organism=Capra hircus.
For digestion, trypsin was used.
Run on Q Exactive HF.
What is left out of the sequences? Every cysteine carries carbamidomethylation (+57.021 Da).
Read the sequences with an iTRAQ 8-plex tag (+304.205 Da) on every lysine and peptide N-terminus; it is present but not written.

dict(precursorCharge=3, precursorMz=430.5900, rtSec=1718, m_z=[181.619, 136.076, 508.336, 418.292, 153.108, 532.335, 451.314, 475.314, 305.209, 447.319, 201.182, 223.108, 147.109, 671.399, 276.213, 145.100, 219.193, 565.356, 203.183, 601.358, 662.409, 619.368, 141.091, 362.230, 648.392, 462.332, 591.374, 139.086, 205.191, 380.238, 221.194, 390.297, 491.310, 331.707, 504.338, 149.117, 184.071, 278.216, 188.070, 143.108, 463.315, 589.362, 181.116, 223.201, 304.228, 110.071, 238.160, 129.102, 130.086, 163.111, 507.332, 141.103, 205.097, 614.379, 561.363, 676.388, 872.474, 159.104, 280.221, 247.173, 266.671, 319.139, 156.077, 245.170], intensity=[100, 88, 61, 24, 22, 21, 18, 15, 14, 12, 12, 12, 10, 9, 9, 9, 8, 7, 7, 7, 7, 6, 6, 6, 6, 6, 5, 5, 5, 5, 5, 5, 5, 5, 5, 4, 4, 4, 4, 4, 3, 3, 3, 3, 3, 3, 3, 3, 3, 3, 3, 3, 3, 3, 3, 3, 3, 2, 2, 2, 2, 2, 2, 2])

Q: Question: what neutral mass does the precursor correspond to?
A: M = (m/z − 1.00728) × 3 = 1288.748 Da.

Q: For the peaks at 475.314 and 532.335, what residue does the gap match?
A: Observed difference: 57.021. Matching residue: glycine (G). Residue mass: 57.021.

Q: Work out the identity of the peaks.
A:
* 451.314 = y1+ +K
* 614.379 = y2+ +Y
* 872.474 = y6+
* 418.292 = b1+ +L
* 475.314 = b2+ +G
* 532.335 = b3+ +G
* 589.362 = b4+ +G
* 676.388 = b5+ +S
* 390.297 = a1+
* 447.319 = a2+
* 504.338 = a3+
* 561.363 = a4+
* 648.392 = a5+
* 136.076 = immonium Y
* 305.209 = tag ion

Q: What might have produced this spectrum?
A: LGGGSYK (confidence 99%)

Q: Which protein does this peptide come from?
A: ATP-dependent RNA helicase (DDX1, A0A452E6Q6), residues 696 to 702 (shared; other genes: 2).